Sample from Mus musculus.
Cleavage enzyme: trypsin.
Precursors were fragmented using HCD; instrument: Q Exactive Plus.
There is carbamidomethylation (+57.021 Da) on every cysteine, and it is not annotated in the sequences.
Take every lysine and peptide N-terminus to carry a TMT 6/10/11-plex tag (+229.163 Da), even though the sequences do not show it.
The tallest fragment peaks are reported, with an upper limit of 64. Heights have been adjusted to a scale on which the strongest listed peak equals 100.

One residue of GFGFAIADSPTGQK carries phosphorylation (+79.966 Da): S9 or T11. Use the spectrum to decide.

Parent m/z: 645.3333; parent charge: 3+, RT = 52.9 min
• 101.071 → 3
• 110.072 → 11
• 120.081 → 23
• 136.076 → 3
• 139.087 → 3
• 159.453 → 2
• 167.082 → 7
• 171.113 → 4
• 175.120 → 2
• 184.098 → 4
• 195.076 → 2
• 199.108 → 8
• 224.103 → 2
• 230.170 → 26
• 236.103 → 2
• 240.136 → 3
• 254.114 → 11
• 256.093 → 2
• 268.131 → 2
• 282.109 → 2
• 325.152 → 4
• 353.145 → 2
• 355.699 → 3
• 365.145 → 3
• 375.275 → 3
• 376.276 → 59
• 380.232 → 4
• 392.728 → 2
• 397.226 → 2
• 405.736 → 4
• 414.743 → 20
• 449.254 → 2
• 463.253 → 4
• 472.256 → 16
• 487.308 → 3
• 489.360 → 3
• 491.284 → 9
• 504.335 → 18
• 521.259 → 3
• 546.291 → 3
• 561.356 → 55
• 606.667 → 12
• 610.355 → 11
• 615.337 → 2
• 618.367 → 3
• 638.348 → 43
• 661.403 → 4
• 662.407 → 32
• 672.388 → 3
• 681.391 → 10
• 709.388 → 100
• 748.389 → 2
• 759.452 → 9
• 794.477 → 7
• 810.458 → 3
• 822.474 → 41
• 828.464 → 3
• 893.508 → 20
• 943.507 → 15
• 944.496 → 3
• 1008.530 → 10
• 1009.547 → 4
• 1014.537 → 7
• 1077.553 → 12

Modification site S9, peptide GFGFAIADS[Phospho]PTGQK. The ion evidence from y5²⁺ at 380.232, y4 at 662.407 and y5 at 759.452 matches a modified S9 and not a modification on T11.

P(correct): 0.99
Assigned peaks: 376.276 (y1), 504.335 (y2), 561.356 (y3), 662.407 (y4), 759.452 (y5), 380.232 (y5²⁺), 491.284 (b3), 638.348 (b4), 709.388 (b5), 822.474 (b6), 893.508 (b7), 1008.530 (b8), 487.308 (y2-NH3), 414.743 (y6-H3PO4²⁺), 943.507 (y7-H3PO4), 472.256 (y7-H3PO4²⁺), 1014.537 (y8-H3PO4), 1077.553 (b9-H3PO4), 610.355 (a4), 681.391 (a5), 794.477 (a6), 171.113 (internal PT-CO), 199.108 (internal PT), 101.071 (imm Q), 120.081 (imm F), 230.170 (cleaved tag)